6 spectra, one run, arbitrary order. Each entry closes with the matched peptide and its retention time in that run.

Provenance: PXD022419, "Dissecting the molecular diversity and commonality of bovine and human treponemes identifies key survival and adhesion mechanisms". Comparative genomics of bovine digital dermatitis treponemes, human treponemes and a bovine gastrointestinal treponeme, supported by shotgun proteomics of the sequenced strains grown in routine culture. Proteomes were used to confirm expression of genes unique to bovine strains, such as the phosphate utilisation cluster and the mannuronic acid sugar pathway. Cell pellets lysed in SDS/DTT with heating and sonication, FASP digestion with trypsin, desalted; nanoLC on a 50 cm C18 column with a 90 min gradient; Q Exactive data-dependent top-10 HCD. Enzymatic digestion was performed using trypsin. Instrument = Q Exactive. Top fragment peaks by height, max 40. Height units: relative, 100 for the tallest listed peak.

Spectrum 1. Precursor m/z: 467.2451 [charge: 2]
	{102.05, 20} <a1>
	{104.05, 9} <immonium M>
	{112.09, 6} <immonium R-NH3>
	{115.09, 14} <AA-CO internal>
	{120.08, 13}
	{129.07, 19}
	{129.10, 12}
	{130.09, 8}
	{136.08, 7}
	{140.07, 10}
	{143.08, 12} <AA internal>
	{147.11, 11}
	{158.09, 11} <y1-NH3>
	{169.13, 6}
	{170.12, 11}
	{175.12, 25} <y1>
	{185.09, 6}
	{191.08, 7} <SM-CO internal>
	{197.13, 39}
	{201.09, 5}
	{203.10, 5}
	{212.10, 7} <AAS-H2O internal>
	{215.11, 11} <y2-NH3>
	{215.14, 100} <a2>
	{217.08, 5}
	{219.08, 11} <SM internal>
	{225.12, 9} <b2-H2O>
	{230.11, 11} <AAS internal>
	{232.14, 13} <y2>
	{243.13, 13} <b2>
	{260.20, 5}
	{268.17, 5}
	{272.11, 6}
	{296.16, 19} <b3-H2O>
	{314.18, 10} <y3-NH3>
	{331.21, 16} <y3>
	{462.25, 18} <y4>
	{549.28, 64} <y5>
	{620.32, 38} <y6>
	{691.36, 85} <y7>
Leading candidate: EIAASMVGR
Confidence in the match: 0.99
Could also be: n/a
Retention time: 33.3 min

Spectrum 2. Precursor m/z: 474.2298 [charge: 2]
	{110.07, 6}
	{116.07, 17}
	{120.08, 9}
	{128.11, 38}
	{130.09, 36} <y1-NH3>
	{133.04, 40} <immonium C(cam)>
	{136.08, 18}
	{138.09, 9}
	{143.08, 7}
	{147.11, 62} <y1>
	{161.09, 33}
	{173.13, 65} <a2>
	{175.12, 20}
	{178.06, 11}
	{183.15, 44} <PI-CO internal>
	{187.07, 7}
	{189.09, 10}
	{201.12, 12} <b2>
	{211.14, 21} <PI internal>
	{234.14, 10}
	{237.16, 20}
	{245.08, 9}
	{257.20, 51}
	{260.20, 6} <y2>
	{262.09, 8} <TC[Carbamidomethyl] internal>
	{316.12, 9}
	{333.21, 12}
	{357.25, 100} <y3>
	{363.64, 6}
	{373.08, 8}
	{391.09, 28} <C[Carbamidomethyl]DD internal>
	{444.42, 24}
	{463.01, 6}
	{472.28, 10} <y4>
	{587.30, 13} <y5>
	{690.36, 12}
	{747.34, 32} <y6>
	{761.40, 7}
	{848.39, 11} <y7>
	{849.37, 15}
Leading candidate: VTC[Carbamidomethyl]DDPIK
Confidence in the match: 0.99
Could also be: n/a
Retention time: 24.9 min

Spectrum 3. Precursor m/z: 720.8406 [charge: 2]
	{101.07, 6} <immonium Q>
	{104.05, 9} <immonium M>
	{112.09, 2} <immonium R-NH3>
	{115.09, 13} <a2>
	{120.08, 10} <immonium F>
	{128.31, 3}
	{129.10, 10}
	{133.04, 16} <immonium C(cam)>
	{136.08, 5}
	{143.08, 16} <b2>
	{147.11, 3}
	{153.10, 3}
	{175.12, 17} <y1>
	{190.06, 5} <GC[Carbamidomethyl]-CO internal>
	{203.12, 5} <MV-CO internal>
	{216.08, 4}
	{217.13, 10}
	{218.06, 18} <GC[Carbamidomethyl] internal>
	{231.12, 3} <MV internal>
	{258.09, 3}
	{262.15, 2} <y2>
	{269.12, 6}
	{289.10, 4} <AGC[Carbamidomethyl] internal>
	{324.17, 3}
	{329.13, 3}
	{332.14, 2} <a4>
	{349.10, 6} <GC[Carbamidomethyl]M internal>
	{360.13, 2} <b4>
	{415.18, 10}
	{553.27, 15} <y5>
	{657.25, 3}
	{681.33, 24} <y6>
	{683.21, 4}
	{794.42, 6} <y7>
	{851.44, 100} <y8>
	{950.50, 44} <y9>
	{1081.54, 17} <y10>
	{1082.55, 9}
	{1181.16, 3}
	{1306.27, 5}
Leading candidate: AAGC[Carbamidomethyl]MVGIQSGFSR
Confidence in the match: 0.99
Could also be: n/a
Retention time: 45.0 min

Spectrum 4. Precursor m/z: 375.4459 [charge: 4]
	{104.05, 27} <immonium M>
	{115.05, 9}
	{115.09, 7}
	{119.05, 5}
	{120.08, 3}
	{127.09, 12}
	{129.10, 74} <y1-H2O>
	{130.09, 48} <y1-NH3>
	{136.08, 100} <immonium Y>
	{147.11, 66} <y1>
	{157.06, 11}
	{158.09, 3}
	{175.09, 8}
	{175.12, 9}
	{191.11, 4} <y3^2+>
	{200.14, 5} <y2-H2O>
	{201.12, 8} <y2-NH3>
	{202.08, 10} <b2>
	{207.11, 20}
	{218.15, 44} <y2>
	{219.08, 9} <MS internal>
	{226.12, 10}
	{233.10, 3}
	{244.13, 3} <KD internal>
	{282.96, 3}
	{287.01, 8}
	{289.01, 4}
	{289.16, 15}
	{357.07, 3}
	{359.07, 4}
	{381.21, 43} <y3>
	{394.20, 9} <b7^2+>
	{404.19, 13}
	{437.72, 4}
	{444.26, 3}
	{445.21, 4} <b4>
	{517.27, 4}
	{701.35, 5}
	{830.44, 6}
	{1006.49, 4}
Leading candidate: SNKDKVDMSIYAK
Confidence in the match: 0.99
Could also be: n/a
Retention time: 28.8 min

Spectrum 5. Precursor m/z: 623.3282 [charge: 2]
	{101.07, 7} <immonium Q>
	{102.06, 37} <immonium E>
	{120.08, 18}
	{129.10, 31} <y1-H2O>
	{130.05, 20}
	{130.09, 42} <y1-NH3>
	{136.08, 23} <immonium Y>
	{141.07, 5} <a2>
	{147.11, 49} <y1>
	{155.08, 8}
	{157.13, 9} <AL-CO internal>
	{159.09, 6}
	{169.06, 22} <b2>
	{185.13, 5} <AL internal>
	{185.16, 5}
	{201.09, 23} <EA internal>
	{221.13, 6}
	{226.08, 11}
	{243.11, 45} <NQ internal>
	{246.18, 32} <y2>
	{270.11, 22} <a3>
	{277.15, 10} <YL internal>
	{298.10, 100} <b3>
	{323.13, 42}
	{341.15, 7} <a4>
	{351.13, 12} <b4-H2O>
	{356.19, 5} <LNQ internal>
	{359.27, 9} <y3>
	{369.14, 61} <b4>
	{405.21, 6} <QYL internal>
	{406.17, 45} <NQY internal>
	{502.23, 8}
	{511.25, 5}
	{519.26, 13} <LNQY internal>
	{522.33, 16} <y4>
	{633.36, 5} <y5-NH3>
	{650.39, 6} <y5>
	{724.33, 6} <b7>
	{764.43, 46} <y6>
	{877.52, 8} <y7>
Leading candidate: [Gln->pyro-Glu]-QGEALNQYLVK
Confidence in the match: 0.99
Could also be: n/a
Retention time: 59.1 min

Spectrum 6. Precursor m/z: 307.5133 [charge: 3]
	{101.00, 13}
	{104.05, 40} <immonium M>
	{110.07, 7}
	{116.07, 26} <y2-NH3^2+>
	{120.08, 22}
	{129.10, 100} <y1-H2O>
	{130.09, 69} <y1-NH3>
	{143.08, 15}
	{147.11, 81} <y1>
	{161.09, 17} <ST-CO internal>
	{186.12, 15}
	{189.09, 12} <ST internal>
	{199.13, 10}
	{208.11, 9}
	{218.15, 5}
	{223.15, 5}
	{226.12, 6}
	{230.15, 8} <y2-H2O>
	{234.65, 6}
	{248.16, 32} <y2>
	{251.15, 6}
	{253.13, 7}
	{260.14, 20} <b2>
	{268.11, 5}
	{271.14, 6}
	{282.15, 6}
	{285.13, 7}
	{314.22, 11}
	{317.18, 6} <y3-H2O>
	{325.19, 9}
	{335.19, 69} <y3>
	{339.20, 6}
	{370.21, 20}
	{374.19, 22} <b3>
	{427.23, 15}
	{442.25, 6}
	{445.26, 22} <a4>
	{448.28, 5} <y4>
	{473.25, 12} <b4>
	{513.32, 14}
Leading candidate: MKNVISTK
Confidence in the match: 0.99
Could also be: n/a
Retention time: 19.8 min